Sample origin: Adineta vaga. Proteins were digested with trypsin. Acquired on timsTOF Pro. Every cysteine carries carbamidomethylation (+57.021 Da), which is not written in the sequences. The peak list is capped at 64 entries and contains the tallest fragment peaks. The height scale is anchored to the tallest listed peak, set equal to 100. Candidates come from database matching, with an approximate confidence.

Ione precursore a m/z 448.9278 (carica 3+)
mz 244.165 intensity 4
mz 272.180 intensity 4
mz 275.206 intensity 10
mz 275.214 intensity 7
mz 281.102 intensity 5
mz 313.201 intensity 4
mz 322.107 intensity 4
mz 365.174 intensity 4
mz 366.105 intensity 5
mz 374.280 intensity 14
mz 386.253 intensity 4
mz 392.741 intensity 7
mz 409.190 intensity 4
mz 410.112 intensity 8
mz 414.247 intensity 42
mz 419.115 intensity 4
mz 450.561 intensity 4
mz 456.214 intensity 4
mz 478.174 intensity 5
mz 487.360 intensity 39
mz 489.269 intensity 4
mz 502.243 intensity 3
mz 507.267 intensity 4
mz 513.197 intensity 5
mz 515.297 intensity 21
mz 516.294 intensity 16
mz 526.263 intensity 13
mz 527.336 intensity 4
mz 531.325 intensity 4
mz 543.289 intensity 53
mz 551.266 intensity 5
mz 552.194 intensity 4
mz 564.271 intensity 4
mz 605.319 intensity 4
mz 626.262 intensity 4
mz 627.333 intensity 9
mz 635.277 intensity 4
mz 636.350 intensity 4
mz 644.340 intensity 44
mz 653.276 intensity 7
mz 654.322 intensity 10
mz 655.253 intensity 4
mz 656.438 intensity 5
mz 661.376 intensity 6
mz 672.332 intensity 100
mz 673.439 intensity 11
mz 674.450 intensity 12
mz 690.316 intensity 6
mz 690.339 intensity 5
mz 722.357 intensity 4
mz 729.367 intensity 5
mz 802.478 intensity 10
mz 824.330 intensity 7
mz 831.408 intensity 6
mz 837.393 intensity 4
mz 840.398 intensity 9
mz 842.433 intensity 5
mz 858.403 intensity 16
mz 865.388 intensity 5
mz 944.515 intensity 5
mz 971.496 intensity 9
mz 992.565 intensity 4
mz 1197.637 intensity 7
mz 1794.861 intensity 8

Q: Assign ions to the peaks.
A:
  672.332 b6
  543.289 b5
  644.340 a6
  414.247 b4
  487.360 y4
  515.297 a5
  858.403 b7
  374.280 y3
  526.263 b5-NH3
  673.439 y5
  802.478 y6
  654.322 b6-H2O
  275.206 y2
  840.398 b7-H2O
  971.496 b8
  392.741 y6-H2O 2+
  386.253 a4
  527.336 int. WLVK

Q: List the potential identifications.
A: RVTGEEWLVKK
Probability correct: 99%

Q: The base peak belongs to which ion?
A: mz=672.332; ion=b6; description=the first 6 residues (RVTGEE), charge 1+

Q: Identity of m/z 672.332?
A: The peak at m/z 672.332 is b6: the first 6 residues (RVTGEE), charge 1+.

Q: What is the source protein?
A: Major vault protein (EDS130_LOCUS29729, A0A815CSU1, Adineta ricciae), residues 204 to 214 (other genes whose proteins hold it: 18).

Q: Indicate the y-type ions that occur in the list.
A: y2, y3, y4, y5 and y6.